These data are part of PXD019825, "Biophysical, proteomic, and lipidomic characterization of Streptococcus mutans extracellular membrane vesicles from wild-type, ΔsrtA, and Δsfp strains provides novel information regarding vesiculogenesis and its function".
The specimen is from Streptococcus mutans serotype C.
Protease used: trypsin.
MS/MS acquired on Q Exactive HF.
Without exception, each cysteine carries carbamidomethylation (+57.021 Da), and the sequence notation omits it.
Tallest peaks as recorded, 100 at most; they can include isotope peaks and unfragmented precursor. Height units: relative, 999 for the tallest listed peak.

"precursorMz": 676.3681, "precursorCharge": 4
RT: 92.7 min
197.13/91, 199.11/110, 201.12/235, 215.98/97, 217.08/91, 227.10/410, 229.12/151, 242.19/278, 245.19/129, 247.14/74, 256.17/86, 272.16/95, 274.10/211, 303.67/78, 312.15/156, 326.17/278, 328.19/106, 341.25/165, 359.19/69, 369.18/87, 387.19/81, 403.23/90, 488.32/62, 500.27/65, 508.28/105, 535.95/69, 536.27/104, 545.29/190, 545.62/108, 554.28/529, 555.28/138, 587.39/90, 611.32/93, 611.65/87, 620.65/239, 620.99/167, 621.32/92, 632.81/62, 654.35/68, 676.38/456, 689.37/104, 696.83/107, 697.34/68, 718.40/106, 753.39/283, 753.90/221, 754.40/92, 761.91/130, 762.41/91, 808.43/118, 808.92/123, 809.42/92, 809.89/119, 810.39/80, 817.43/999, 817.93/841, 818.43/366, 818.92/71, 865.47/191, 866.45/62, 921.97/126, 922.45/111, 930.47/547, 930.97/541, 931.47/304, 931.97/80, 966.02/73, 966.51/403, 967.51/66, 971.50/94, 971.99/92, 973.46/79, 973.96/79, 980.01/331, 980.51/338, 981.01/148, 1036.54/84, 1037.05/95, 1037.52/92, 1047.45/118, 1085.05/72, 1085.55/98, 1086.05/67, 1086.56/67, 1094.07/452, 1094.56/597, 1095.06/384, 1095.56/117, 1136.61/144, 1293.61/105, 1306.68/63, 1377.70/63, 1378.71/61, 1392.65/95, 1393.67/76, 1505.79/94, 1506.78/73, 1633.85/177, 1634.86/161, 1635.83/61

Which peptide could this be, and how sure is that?
LKVFVGSEHTHAAQQPEVLDITGLI (confidence 99%)

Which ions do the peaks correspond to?
817.43,b(15)^2
817.93,b(15)^2 M+1
1094.56,b(20)^2 M+1
930.47,b(17)^2
930.97,b(17)^2 M+1
554.28,PEVLD internal
1094.07,b(20)^2
227.10,PE internal
1095.06,b(20)^2 M+2
818.43,b(15)^2 M+2
980.51,b(18)^2 M+1
980.01,b(18)^2
931.47,b(17)^2 M+2
753.39,b(14)^2
242.19,b(2)
326.17,PEV internal
620.65,b(17)^3
201.12,EV-CO internal
753.90,b(14)^2 M+1
274.10,GSE internal
545.29,b(15)^3
1633.85,b(15)
620.99,b(17)^3 M+1
341.25,b(3)
1634.86,b(15) M+1
229.12,EV internal
981.01,b(18)^2 M+2
555.28,PEVLD internal M+1
245.19,y(2)
921.97,b(17)-NH3^2
808.92,b(15)-NH3^2
808.43,b(15)-H2O^2
1095.56,b(20)^2 M+3
199.11,PE-CO internal
545.62,b(15)^3 M+1
328.19,VLD internal
689.37,b(13)^2
1085.55,b(20)-H2O^2 M+1
1037.05,b(19)^2 M+1
272.16,ITG internal
971.50,b(18)-NH3^2
1505.79,b(14)
621.32,b(17)^3 M+2
809.42,b(15)-NH3^2 M+1
754.40,b(14)^2 M+2
217.08,SE internal
587.39,b(5)
403.23,VFVG internal
1036.54,b(19)^2
387.19,DITG internal
931.97,b(17)^2 M+3
247.14,VF internal
1506.78,b(14) M+1
1085.05,b(20)-H2O^2
818.92,b(15)^2 M+3
1306.68,b(12)
488.32,b(4)

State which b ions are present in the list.
b2, b3, b4, b5, b12, b13, b14, b15, b17, b18, b19 and b20.